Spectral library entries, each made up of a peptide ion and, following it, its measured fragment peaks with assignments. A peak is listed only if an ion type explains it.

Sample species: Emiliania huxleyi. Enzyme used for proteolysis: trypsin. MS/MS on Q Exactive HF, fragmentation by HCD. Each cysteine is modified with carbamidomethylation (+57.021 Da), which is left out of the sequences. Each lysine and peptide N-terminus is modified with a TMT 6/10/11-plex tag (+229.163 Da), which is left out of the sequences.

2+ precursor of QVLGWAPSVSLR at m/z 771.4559
158.0927 [8] = y1-NH3
159.0919 [7] = immonium W
175.1192 [26] = y1
230.1705 [100] = whole tag
288.2033 [3] = y2
330.2341 [21] = a1
357.2253 [3] = y3-H2O
358.2290 [46] = b1
429.3026 [9] = a2
457.2975 [21] = b2
570.3820 [10] = b3
627.4033 [13] = b4
658.3895 [6] = y6
729.4254 [5] = y7
785.4871 [4] = a5
813.4822 [7] = b5
884.5187 [7] = b6
915.5066 [3] = y8
972.5271 [10] = y9
1085.6117 [7] = y10
1184.6776 [3] = y11
Reliability: 99%

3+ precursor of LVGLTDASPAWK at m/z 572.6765
141.1024 [35] = int PA-CO
157.0974 [6] = int VG
159.0766 [6] = int AS
159.0919 [23] = immonium W
167.0817 [3] = int SP-H2O
169.0974 [23] = int PA
185.0923 [5] = int SP
199.0716 [3] = int TD-H2O
217.0821 [13] = int TD
230.1704 [96] = whole tag
238.1187 [3] = int ASP-H2O
256.1293 [3] = int ASP
273.1680 [7] = y2-NH3^2
315.2594 [10] = a1
343.2544 [24] = b1
359.2492 [3] = y1-NH3
365.7263 [7] = y4^2
376.2759 [100] = y1
414.3279 [4] = a2
442.3227 [18] = b2
499.3444 [42] = b3
562.3554 [54] = y2
584.4335 [6] = a4
612.4285 [22] = b4
633.3924 [24] = y3
695.4653 [3] = b5-H2O
713.4765 [5] = b5
730.4451 [11] = y4
828.5031 [17] = b6
899.5403 [3] = b7
Reliability: 99%

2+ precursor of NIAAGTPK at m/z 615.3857
230.1704 [100] = whole tag
316.2004 [3] = y4^2
316.2183 [17] = a1
343.2103 [4] = y5-NH3^2
344.2132 [70] = b1
376.2759 [25] = y1
429.3026 [29] = a2
455.3187 [1] = y2-H2O
457.2972 [30] = b2
473.3286 [70] = y2
500.3402 [1] = a3
528.3347 [29] = b3
574.3743 [2] = y3
599.3713 [11] = b4
606.3788 [1] = precursor-H2O^2
606.8721 [4] = precursor-NH3^2
613.3886 [3] = y4-H2O
631.3981 [8] = y4
656.3925 [11] = b5
702.4350 [7] = y5
729.4455 [4] = a6
757.4407 [7] = b6
773.4730 [7] = y6
886.5582 [1] = y7
Reliability: 99%

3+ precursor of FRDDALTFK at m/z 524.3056
112.0874 [3] = immonium R-NH3
120.0811 [29] = immonium F
230.1704 [100] = whole tag
267.1735 [9] = b2^2
324.6871 [24] = b3^2
349.2436 [4] = a1
376.2758 [56] = y1
377.2386 [8] = b1
382.2006 [58] = b4^2
417.7191 [6] = b5^2
474.2612 [3] = b6^2
516.3143 [3] = b2-NH3
624.3922 [13] = y3
631.3398 [3] = b3-NH3
746.3672 [8] = b4-NH3
763.3926 [6] = b4
808.5120 [5] = y5
817.4047 [6] = b5-NH3
Reliability: 99%